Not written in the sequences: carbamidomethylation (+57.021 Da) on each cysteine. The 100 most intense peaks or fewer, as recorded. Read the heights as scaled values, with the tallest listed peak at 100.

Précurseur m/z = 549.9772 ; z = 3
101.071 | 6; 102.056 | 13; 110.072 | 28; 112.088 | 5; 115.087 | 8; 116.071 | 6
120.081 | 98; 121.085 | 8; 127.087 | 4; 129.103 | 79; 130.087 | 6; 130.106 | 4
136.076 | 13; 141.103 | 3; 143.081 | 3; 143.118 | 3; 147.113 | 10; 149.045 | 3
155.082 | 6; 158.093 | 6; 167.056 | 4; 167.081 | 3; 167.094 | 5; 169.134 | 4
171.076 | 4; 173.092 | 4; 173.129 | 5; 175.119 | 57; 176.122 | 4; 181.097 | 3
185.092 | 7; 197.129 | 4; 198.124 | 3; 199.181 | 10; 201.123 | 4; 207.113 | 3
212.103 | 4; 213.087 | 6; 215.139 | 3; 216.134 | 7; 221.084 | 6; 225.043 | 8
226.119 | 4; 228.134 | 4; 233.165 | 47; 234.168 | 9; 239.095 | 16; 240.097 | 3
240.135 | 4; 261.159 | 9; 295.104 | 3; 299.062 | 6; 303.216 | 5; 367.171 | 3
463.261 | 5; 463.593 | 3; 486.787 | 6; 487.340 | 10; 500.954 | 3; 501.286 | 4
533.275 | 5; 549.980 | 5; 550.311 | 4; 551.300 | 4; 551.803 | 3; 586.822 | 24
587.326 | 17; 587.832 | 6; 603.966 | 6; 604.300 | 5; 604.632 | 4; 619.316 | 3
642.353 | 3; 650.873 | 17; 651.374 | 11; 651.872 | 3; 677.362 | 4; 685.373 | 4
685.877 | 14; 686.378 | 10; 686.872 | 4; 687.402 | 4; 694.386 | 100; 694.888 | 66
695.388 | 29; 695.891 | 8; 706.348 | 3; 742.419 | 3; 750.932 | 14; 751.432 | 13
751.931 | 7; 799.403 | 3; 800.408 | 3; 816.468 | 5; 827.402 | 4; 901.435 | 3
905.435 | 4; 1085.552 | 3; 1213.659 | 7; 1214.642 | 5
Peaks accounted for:
ion	m/z
y12^2+	694.386
F immonium	120.081
y12^2+ iso1	694.888
y1	175.119
a2	233.165
y12^2+ iso2	695.388
y10^2+	586.822
y10^2+ iso1	587.326
y11^2+	650.873
y13^2+	750.932
y12-NH3^2+	685.877
y13^2+ iso1	751.432
E immonium	102.056
y11^2+ iso1	651.374
y12-NH3^2+ iso1	686.378
y4	487.340
b2	261.159
a2 iso1	234.168
F immonium iso1	121.085
y12^2+ iso3	695.891
y13^2+ iso2	751.931
int. SK	216.134
y1-NH3	158.093
y8^2+	486.787
y10^2+ iso2	587.832
b11-H2O	1214.642
int. LS-CO	173.129
R-NH3 immonium	112.088
prec^3+	549.980
y2	303.216
y7	816.468
y12^3+	463.261
prec^3+ iso1	550.311
int. LS	201.123
y12-H2O^2+	685.373
y1 iso1	176.122
y13^3+ iso1	501.286
y6	687.402
y11-NH3^2+	642.353
y13-NH3^2+	742.419
y12^3+ iso1	463.593
int. SK-H2O	198.124
y13^3+	500.954
y11^2+ iso2	651.872
Candidate sequences:
1. FLSKAEREAEALKR	confident, 99%
PTMs: none
Chemical formula: C72H122N22O22
Precursor mass error: -0.4 ppm
Intensity explained: 65%
Backbone bonds with an ion: 10 of 13

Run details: Species of origin: Homo sapiens. Nuclear protein extraction from stimulated PBMCs, tryptic digestion, LC-MS/MS on a Q Exactive high-resolution mass spectrometer. Conditions of this sample: material: peripheral blood mononuclear cells; treatment: inflammatory stimulation; extract: nuclear proteins; method: Q Exactive LC-MS/MS. Peptides were produced with trypsin as the protease. Peptide fragmentation: HCD.